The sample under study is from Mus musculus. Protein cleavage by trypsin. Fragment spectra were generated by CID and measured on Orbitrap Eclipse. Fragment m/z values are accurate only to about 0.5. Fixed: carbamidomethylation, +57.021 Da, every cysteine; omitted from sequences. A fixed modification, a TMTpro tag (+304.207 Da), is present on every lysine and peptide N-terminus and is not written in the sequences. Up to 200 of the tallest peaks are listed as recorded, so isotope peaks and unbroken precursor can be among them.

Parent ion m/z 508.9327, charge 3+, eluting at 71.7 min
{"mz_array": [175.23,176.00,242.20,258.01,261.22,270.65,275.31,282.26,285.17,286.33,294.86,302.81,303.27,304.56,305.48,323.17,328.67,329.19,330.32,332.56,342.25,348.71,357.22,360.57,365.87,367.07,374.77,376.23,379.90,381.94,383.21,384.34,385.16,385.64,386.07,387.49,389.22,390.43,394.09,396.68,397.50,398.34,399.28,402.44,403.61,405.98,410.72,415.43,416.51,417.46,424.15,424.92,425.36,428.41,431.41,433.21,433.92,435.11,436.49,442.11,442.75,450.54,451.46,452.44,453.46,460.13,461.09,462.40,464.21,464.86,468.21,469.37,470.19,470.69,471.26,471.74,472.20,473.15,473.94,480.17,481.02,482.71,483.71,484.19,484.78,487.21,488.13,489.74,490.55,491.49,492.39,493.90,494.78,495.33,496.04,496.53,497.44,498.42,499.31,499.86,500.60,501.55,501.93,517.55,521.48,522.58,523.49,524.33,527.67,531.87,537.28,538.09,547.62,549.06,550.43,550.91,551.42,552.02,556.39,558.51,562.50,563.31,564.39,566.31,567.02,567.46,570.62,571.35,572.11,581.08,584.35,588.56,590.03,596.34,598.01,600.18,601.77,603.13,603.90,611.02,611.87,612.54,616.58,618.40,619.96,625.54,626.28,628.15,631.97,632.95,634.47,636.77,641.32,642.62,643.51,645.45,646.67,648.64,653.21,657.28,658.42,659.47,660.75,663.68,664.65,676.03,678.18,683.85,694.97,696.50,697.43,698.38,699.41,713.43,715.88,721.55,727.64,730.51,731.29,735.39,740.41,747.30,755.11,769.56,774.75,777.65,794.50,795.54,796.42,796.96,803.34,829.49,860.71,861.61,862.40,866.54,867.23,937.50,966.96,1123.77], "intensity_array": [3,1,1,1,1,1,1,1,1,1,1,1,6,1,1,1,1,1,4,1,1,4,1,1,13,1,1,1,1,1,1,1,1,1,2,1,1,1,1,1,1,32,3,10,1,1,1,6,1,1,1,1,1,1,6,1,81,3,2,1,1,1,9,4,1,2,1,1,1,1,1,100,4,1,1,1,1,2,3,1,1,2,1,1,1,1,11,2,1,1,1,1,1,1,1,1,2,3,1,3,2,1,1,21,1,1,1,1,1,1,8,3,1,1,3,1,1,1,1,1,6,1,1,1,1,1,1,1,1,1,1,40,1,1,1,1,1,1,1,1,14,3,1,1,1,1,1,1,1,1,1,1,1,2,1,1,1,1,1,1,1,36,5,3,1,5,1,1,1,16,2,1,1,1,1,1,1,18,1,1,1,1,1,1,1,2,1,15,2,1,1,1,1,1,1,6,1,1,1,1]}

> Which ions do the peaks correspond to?
y1+ 175.23 | y2+ 303.27 | y6++ 330.32 | y7++ 365.87 | b4++ 398.34 | y3+ 402.44 | y3+ 13C 403.61 | y8++ 415.43 | b5++ 433.92 | b6++ 469.37 | y4+ 517.55 | b8++ 562.50 | y5+ 588.56 | b9++ 611.87 | y6+ 659.47 | b10++ 676.03 | b3+ 696.50 | b3+ 13C 697.43 | y7+ 730.51 | b4+ 795.54 | b4+ 13C 796.42 | b5+ 866.54

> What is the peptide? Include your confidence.
MMEVAAADVQR
Chance of being right: 0.99

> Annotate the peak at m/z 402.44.
m/z: 402.44 | Ion: y3+ | Description: the last 3 residues (VQR), charge 1+

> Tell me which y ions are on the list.
y1, y2, y3, y4, y5, y6, y7 and y8.

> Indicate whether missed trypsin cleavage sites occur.
There are none.

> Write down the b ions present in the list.
b3, b4, b5, b6, b8, b9 and b10.